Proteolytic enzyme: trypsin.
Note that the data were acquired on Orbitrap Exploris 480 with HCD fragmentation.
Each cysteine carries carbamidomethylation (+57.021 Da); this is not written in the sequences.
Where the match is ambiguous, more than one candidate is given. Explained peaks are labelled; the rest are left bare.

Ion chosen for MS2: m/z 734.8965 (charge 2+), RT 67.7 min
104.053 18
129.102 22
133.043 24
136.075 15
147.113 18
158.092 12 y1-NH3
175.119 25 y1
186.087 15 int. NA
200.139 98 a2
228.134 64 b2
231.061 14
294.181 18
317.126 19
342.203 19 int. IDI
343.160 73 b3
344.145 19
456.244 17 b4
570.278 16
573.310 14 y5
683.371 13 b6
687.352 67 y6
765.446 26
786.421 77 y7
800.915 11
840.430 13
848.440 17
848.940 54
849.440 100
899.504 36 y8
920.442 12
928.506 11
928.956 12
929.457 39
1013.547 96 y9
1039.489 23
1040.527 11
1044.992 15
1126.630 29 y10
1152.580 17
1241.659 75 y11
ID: NIDINLVNAQQAR
Estimated probability: 75%
Competing matches: NIDLNLVNAQQAR (20%)
Precursor neutral mass: 1467.778 Da